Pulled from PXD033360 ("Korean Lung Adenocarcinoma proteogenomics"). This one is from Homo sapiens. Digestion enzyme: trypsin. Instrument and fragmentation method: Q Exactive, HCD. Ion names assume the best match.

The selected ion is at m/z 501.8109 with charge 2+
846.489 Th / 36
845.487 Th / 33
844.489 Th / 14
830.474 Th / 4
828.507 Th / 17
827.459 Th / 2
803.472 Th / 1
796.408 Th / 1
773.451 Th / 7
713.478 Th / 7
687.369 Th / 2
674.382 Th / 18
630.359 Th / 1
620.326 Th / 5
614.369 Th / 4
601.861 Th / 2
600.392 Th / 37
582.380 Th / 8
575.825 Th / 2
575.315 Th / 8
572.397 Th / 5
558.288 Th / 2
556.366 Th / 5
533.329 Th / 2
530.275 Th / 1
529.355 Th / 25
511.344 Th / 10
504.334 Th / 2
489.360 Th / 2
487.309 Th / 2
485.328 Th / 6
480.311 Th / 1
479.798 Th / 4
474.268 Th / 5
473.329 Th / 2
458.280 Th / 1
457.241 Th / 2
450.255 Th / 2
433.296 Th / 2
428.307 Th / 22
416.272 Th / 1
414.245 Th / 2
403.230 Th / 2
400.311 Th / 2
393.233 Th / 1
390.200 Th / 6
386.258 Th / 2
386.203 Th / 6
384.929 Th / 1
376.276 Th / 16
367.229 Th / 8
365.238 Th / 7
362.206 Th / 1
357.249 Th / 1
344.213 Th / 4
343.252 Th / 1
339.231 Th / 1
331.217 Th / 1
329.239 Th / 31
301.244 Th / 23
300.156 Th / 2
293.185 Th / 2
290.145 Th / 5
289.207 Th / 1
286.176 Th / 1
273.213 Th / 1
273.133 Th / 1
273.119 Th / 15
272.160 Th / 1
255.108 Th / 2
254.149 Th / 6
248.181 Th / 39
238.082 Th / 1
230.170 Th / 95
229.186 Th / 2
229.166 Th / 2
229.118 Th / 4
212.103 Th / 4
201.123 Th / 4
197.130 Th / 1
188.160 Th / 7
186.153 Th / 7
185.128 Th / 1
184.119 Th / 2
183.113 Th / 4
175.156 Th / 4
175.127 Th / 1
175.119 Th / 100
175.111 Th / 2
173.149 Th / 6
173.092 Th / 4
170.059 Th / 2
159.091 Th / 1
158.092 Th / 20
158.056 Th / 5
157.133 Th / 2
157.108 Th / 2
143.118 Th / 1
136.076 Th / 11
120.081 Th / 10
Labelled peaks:
mz,ion
175.119,y1
290.145,y2
403.230,y3
474.268,y4
575.315,y5
674.382,y6
329.239,b1
428.307,b2
529.355,b3
600.392,b4
713.478,b5
828.507,b6
157.108,y1-H2O
158.092,y1-NH3
273.119,y2-NH3
386.203,y3-NH3
457.241,y4-NH3
558.288,y5-NH3
511.344,b3-H2O
582.380,b4-H2O
301.244,a1
400.311,a2
572.397,a4
157.133,internal-AL-CO
173.092,internal-TA
183.113,internal-VT-H2O
185.128,internal-AL
201.123,internal-VT
229.118,internal-LD
254.149,internal-VTA-H2O
272.160,internal-VTA
286.176,internal-TAL
300.156,internal-ALD
230.170,cleaved tag
Match: [+229.1629]-VVTALDR (confident, 99%)
Chemical formula: C41[13C]4H80N11[15N]O13
Calculated monoisotopic mass: 1001.6072 Da
Mass error: +0.0 ppm
Intensity explained: 61%
Observed mass: 1001.607 Da
Residues the ladder does not order: none